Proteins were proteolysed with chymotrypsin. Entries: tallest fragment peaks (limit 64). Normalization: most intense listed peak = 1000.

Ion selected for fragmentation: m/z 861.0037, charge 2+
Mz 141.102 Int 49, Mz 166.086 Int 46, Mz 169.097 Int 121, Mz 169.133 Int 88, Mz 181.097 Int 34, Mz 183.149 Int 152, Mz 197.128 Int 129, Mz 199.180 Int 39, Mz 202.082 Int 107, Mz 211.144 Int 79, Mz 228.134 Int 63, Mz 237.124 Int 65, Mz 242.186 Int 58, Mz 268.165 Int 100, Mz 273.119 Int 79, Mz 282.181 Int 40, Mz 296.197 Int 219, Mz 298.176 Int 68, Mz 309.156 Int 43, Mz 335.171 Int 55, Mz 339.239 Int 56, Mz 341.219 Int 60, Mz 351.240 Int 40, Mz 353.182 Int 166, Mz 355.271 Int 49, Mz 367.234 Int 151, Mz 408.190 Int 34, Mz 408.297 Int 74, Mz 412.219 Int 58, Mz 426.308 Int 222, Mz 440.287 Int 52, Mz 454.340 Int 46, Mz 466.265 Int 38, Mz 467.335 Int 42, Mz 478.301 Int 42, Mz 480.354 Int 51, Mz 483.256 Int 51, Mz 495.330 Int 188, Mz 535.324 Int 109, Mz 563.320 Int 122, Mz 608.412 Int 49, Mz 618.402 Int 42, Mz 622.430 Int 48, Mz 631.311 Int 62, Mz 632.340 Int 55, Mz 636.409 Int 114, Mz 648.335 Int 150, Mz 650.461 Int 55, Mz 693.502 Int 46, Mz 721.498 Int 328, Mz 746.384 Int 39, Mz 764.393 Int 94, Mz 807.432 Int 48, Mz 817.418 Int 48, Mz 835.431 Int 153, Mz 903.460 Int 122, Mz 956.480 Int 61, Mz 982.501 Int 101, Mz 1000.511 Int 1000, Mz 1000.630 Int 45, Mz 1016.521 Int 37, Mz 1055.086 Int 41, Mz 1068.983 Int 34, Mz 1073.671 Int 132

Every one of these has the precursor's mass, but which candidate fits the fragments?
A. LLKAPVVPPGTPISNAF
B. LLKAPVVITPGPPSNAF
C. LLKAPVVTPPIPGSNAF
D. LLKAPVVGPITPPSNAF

It is A, LLKAPVVPPGTPISNAF. Matching b and y ions: 10 for A, 7 for B, 7 for C and 7 for D.

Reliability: 99%
Fragment ions:
ion	m/z
AP-CO internal	141.102
y1	166.086
AP internal	169.097
PV-CO internal	169.133
PI-CO internal	183.149
PV internal	197.128
a2	199.180
SN internal	202.082
PI internal	211.144
y2	237.124
LK internal	242.186
APV internal	268.165
SNA internal	273.119
PVV internal	296.197
PIS internal	298.176
PPGT internal	353.182
b3	355.271
APVV internal	367.234
b4-H2O	408.297
PISN internal	412.219
b4	426.308
PGTPI internal	466.265
b10-NH3^2	478.301
PISNA internal	483.256
PPGTPI internal	563.320
b6	622.430
y6-NH3	631.311
y6	648.335
a7	693.502
b7	721.498
y9	903.460
y10-H2O	982.501
y10	1000.511
b11	1073.671